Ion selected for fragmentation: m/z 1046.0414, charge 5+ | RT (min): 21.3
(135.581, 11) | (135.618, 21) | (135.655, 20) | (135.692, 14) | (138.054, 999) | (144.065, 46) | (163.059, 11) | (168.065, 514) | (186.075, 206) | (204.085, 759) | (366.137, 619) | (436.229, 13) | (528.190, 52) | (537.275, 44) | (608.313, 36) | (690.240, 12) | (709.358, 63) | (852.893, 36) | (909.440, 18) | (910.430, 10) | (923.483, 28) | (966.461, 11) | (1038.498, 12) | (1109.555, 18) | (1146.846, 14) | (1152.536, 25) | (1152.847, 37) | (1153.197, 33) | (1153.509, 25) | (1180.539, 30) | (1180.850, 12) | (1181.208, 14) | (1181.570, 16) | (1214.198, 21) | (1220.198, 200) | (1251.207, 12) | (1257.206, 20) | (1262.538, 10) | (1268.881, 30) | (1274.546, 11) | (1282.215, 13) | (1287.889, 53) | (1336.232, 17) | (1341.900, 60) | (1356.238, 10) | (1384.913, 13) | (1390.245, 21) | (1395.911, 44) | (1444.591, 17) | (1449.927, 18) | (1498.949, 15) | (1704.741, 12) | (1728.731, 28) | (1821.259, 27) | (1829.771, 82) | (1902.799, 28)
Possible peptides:
- GSC[Carbamidomethyl]QNSC[Carbamidomethyl]EKGNTTTLISENGHAADTLTATNFR carrying about 1769 Da of N-glycan of unsettled composition, taking the precursor as the M+2 isotope peak, 0.90
Observed mass: 5225.171 Da
Peak assignments: 138.054: HexNAc fragment oxonium, 144.065: HexNAc fragment oxonium, 168.065: HexNAc-2H2O oxonium, 186.075: HexNAc-H2O oxonium, 204.085: HexNAc oxonium, 366.137: HexHexNAc oxonium, 436.229: y3, 528.190: Hex2HexNAc oxonium, 537.275: y4, 608.313: y5, 709.358: y6, 852.893: y16 2+, 909.440: y17 2+, 923.483: y8, 1109.555: y10, 1220.198: Y1 3+, 1287.889: Y2 3+

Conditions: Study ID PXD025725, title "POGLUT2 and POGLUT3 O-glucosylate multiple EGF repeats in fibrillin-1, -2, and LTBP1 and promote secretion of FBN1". Organism(s): Homo sapiens. The sample: strain: HEK293T; material: recombinant protein purified from conditioned medium; genotype: wild type; protein: LTBP1. The sample was digested using trypsin. Instrument and fragmentation method: Q Exactive, HCD.